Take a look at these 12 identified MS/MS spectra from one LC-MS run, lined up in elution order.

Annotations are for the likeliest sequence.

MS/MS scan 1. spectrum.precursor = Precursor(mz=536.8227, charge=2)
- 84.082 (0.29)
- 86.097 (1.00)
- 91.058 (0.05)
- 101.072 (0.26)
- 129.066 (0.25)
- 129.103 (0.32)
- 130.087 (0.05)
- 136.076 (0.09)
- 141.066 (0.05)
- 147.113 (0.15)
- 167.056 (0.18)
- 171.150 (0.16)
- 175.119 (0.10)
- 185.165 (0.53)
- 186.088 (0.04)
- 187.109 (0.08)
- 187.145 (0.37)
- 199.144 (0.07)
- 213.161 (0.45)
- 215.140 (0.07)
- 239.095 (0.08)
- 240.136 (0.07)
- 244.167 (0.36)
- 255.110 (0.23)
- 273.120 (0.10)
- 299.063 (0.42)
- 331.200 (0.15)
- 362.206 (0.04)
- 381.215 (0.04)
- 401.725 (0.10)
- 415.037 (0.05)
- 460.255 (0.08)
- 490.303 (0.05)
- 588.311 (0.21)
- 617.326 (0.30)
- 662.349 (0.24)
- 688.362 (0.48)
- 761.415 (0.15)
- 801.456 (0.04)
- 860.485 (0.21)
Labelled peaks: imm K-NH3 = 84.082; imm L/I = 86.097; y(1)-H2O = 129.103; y(1)-NH3 = 130.087; y(1) = 147.113; a(2) = 185.165; y(2)-NH3 = 187.109; b(2) = 213.161; y(4) = 362.206; y(8)++ = 381.215; y(5) = 490.303; y(7) = 662.349; y(8) = 761.415; y(9) = 860.485
First choice: IVVVGDKGTGK - 0.99
Formula: C47H85N13O15
Explained intensity: 45%
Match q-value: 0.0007
Neutral mass: 1071.631 Da

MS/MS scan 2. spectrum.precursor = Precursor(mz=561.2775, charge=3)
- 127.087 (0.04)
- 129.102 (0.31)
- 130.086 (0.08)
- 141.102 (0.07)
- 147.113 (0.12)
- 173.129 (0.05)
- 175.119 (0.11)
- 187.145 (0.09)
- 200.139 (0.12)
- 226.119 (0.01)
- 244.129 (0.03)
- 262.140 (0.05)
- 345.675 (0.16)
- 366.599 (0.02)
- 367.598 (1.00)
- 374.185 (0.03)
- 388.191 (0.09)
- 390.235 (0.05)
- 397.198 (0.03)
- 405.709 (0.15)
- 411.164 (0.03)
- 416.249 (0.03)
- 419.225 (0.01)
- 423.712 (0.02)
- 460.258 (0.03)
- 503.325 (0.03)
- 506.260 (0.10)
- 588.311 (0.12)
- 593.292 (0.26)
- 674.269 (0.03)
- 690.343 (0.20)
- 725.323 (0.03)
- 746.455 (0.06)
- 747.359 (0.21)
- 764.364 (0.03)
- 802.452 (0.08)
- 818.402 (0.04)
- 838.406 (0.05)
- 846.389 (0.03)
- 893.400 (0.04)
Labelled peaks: y(1)-H2O = 129.102; y(1)-NH3 = 130.086; a(2) = 141.102; y(1) = 147.113; y(2)-H2O = 200.139; AGP internal = 226.119; y(7)++ = 345.675; y(8)++ = 374.185; y(4) = 419.225; b(9)-H2O++ = 423.712; y(5) = 506.260; y(6) = 593.292; y(7) = 690.343; y(8) = 747.359; y(9) = 818.402
First choice: APELHTGGTAGPSSNSAK - 0.90
Formula: C69H112N22O27
Explained intensity: 43%
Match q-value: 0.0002
Neutral mass: 1680.811 Da

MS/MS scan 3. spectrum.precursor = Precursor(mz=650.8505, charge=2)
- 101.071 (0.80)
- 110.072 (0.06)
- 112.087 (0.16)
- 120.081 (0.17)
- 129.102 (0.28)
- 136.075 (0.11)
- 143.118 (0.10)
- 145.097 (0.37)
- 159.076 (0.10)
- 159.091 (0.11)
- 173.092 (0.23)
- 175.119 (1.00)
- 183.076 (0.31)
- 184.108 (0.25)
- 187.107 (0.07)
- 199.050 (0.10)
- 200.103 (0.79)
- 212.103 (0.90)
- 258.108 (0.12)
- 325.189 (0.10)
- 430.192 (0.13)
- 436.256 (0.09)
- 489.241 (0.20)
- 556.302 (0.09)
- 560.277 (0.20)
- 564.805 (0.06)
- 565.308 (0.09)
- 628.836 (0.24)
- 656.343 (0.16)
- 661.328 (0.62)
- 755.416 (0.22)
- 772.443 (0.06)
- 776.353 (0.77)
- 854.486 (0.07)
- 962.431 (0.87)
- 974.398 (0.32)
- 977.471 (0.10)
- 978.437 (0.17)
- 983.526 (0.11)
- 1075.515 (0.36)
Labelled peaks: imm Q = 101.071; imm R-NH3 = 112.087; a(2) = 145.097; b(2) = 173.092; y(1) = 175.119; b(4) = 430.192; y(7)++ = 436.256; y(9)-NH3++ = 556.302; y(9)++ = 564.805; y(9)++ isotope = 565.308; y(5)-NH3 = 656.343; y(6)-NH3 = 755.416; y(6) = 772.443; y(7)-NH3 = 854.486; y(8)-NH3 = 983.526
First choice: TAQEVVNEVRR - 0.90
Formula: C53H93N19O19
Explained intensity: 33%
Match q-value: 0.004
Neutral mass: 1299.686 Da

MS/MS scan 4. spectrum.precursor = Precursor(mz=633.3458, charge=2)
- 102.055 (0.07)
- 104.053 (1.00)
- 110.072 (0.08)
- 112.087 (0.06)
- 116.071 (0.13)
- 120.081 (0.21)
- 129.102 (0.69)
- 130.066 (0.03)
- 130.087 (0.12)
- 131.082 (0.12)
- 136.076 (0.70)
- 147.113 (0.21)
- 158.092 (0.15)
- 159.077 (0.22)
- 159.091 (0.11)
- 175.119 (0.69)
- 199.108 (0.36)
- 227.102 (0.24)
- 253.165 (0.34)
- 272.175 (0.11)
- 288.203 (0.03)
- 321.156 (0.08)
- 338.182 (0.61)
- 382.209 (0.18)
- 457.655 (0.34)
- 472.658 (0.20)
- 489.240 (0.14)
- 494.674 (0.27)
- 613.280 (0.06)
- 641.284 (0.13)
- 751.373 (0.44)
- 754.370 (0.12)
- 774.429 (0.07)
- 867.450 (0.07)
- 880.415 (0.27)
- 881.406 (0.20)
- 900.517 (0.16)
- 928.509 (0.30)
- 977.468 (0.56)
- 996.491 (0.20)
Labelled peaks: imm E = 102.055; imm R-NH3 = 112.087; imm Y = 136.076; y(1)-NH3 = 158.092; y(1) = 175.119; b(2)-NH3 = 253.165; y(2)-NH3 = 321.156; y(2) = 338.182; b(3)-NH3 = 382.209; y(5) = 641.284; y(6) = 754.370; y(7) = 867.450; a(8) = 900.517; b(8) = 928.509; y(8) = 996.491
First choice: LRELISSEYR - 0.99
Formula: C55H92N16O18
Explained intensity: 38%
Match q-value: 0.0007
Taxon: Arabidopsis thaliana
Neutral mass: 1264.677 Da

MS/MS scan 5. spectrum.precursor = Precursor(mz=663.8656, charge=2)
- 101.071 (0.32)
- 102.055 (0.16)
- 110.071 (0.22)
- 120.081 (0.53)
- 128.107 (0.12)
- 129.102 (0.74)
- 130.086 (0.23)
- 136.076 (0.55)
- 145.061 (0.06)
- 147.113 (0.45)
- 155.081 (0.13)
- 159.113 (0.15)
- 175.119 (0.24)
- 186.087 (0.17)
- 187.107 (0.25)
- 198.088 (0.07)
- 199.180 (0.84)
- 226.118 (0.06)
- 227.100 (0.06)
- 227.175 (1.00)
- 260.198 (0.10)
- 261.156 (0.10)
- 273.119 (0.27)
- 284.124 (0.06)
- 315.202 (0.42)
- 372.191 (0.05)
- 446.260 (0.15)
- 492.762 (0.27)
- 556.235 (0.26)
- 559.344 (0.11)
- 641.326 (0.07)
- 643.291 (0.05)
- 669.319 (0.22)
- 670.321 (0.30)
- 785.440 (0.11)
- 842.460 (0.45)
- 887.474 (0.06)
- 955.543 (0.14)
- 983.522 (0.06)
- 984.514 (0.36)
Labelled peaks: imm Q = 101.071; imm E = 102.055; y(1)-H2O = 129.102; y(1)-NH3 = 130.086; y(1) = 147.113; a(2) = 159.113; b(2) = 187.107; b(3)-H2O = 226.118; y(2) = 260.198; SGQ internal = 273.119; GPE internal = 284.124; b(4) = 372.191; y(4) = 446.260; y(5) = 559.344; y(7) = 785.440; y(8) = 842.460; y(9) = 955.543
First choice: VSGQLGPEIGELK - 0.99
Formula: C58H99N15O20
Explained intensity: 38%
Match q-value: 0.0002
Neutral mass: 1325.717 Da

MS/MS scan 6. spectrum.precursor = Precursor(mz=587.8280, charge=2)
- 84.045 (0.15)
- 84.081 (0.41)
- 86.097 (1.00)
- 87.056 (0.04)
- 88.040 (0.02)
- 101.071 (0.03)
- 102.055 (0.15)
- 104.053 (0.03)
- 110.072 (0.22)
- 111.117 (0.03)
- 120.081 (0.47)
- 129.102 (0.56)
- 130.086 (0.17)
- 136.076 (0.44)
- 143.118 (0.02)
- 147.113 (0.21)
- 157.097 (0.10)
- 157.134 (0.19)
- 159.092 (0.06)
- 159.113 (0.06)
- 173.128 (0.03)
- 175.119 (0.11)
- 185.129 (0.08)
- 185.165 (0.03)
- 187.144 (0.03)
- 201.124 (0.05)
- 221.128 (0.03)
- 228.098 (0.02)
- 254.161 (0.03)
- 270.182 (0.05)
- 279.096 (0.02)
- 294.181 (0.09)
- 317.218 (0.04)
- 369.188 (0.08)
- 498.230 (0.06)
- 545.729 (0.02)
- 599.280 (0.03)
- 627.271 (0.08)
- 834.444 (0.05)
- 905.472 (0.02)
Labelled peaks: imm K-NH3 = 84.081; imm L/I = 86.097; imm D = 88.040; imm M = 104.053; a(2) = 129.102; y(1)-NH3 = 130.086; y(1) = 147.113; b(2) = 157.097; LA-CO internal = 157.134; LA internal = 185.129; b(3) = 270.182; y(3) = 317.218; y(8) = 834.444; y(9) = 905.472
First choice: GVLADGMTIAVK - 0.90
Formula: C51H91N13O16S
Explained intensity: 55%
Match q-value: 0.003
Neutral mass: 1173.641 Da

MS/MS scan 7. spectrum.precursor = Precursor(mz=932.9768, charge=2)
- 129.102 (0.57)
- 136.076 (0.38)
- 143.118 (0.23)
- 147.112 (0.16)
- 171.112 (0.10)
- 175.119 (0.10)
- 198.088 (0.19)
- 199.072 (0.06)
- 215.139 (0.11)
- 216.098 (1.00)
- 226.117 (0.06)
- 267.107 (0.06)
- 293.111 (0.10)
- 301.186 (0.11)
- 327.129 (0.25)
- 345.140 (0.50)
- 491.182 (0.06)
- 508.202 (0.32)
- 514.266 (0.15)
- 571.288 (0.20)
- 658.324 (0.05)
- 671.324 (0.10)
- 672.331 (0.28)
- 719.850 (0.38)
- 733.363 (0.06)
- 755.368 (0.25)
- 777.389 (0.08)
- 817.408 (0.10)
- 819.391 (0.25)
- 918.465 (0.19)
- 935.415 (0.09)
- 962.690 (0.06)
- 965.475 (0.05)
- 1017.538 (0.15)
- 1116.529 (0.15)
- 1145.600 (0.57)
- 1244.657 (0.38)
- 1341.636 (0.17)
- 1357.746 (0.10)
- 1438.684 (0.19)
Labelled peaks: y(1)-H2O = 129.102; imm Y = 136.076; AV-CO internal = 143.118; y(1) = 147.112; AV internal = 171.112; b(2)-H2O = 198.088; b(2)-NH3 = 199.072; b(2) = 216.098; HE internal = 267.107; EY internal = 293.111; b(3)-H2O = 327.129; b(3) = 345.140; b(4)-NH3 = 491.182; b(4) = 508.202; y(4) = 514.266; y(5) = 571.288; y(6) = 672.331; b(7) = 777.389; y(7) = 819.391; y(8) = 918.465; y(9) = 1017.538; y(11) = 1145.600; y(12) = 1244.657; y(13) = 1357.746
First choice: NTEYIVGAVVFTGHETK - 0.99
Formula: C84H129N21O27
Explained intensity: 76%
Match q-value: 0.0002
Taxon: Arabidopsis thaliana
Neutral mass: 1863.939 Da

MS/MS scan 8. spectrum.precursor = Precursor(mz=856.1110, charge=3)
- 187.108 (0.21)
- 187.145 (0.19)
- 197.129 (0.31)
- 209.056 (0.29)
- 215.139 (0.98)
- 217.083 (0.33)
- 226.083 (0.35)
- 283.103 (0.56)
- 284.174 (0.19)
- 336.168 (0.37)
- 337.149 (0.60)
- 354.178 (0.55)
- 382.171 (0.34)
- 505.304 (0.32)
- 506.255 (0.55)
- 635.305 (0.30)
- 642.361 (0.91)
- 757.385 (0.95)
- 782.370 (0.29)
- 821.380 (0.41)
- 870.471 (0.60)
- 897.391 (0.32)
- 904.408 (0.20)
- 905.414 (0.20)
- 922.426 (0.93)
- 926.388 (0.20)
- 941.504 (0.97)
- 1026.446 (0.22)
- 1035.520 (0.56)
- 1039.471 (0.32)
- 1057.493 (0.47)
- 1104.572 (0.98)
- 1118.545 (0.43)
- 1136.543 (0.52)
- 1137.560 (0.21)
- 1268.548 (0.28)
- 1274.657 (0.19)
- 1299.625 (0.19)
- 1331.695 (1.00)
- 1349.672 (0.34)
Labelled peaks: TI-CO internal = 187.145; TI-H2O internal = 197.129; TI internal = 215.139; b(6)++ = 354.178; y(5) = 505.304; y(6) = 642.361; y(7) = 757.385; b(7) = 821.380; y(8) = 870.471; b(8)-H2O = 904.408; b(8)-NH3 = 905.414; b(8) = 922.426; y(9) = 941.504; b(9) = 1035.520; y(10) = 1104.572; b(10)-H2O = 1118.545; b(10) = 1136.543; y(22)-NH3++ = 1137.560; y(12) = 1274.657; y(13) = 1331.695; b(13) = 1349.672
First choice: KFSTNENTITVGGLYAIDHSTAVK - 0.99
Formula: C113H180N30O38
Explained intensity: 65%
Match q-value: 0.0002
Neutral mass: 2565.311 Da

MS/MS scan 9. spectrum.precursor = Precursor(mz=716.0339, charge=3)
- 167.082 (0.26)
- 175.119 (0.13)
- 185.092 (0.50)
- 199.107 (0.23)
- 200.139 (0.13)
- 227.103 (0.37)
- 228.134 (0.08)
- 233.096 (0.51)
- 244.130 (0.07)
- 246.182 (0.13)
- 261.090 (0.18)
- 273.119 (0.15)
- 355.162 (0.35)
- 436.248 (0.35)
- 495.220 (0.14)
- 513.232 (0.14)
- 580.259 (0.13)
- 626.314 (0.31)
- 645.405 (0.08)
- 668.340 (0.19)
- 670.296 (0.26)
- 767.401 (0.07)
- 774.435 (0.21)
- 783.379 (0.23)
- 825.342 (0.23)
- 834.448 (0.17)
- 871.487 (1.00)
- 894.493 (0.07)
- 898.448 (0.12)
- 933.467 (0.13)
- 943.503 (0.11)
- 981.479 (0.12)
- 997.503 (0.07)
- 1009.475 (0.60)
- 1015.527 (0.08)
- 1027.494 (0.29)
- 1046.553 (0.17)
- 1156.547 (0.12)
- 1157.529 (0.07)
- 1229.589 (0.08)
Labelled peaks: TP internal = 199.107; PE internal = 227.103; a(2) = 233.096; y(2) = 246.182; b(2) = 261.090; PEQ internal = 355.162; y(8)++ = 436.248; PEQSA internal = 513.232; PEQSAL internal = 626.314; b(6)-H2O = 670.296; y(7) = 774.435; b(7)-H2O = 783.379; y(8) = 871.487; b(8) = 898.448; y(17)++ = 943.503; b(9)-H2O = 1009.475; b(9) = 1027.494; b(10)-H2O = 1156.547; b(10)-NH3 = 1157.529
First choice: EMVGDRLPEFTPEQSALVK - 0.90
Formula: C94H152N24O31S
Explained intensity: 65%
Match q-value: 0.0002
Neutral mass: 2145.080 Da

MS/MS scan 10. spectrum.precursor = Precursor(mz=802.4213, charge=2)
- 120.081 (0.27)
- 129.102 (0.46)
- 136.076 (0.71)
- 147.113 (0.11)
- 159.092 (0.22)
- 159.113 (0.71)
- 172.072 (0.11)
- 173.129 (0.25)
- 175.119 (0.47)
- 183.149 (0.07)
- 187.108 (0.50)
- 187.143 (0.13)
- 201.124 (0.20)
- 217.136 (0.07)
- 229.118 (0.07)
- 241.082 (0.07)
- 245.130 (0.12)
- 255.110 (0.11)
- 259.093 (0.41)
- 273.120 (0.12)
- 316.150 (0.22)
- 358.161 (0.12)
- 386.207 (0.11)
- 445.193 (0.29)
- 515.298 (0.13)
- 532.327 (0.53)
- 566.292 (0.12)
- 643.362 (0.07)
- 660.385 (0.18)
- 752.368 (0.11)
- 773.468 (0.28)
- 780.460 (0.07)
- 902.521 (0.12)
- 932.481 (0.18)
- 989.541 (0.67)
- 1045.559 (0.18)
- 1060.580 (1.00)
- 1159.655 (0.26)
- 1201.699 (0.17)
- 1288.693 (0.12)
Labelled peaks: y(1)-H2O = 129.102; y(1) = 147.113; a(2) = 201.124; b(2) = 229.118; b(3) = 316.150; b(4) = 445.193; y(10) = 1159.655; y(11) = 1288.693
First choice: DLSENLNAVMEKLK - 0.90
Formula: C68H118N18O24S
Explained intensity: 17%
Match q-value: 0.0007
Neutral mass: 1602.828 Da

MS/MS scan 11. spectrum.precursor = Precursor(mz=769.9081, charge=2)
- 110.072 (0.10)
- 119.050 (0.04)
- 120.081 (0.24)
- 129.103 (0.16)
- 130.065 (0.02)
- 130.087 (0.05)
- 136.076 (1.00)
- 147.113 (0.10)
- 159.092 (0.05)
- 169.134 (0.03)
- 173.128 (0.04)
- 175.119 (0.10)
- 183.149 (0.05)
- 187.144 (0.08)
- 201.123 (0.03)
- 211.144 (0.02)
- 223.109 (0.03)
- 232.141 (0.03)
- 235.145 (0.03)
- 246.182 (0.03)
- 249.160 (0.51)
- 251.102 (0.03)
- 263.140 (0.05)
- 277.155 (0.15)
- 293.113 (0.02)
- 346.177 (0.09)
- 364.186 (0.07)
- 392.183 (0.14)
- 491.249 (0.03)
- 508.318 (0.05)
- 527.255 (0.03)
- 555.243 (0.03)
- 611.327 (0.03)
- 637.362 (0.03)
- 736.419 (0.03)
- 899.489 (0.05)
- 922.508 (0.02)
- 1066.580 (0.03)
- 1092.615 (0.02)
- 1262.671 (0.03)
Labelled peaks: y(1)-H2O = 129.103; y(1)-NH3 = 130.087; imm Y = 136.076; y(1) = 147.113; SL-CO internal = 173.128; SL internal = 201.123; YS-CO internal = 223.109; YV-CO internal = 235.145; y(2) = 246.182; a(2) = 249.160; YS internal = 251.102; YV internal = 263.140; b(2) = 277.155; EY internal = 293.113; IYS-H2O internal = 346.177; IYS internal = 364.186; YVE internal = 392.183; VEYV internal = 491.249; y(4) = 508.318; b(4) = 527.255; YVEY internal = 555.243; y(5) = 637.362; y(6) = 736.419; y(7) = 899.489; y(10) = 1262.671
First choice: YIYSLYVEYVVK - 0.90; alternatively YISYLYVEYVVK - 0.05
The peaks leave doubt about the order of one residue pair.
Formula: C77H111N13O20
Explained intensity: 77%
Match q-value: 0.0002
Taxon: Arabidopsis thaliana
Neutral mass: 1537.802 Da

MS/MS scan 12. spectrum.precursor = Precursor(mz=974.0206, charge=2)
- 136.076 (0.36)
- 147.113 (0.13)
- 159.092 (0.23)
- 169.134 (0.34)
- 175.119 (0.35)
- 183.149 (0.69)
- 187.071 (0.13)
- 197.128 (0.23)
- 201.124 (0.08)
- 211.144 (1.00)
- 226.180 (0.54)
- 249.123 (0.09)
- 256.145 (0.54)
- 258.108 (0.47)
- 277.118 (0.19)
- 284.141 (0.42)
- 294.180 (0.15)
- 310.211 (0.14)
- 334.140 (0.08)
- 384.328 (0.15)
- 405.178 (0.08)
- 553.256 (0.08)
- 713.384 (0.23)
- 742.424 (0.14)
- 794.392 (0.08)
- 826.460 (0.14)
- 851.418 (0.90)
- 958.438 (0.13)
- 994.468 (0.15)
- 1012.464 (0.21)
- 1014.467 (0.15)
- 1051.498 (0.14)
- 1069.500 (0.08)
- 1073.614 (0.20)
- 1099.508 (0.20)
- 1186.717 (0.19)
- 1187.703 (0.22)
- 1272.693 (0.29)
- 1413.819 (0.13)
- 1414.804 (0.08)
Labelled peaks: y(1) = 147.113; b(3) = 258.108; b(4) = 405.178; y(6) = 742.424; y(9) = 1073.614; y(10) = 1186.717; y(13) = 1413.819
First choice: GAEFEGAVIALFHMLITK - 0.90
Formula: C91H143N21O24S
Explained intensity: 13%
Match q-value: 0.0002
Neutral mass: 1946.027 Da

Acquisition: Material from Arabidopsis thaliana was analysed. The protease here was trypsin. Spectra were acquired on Q Exactive.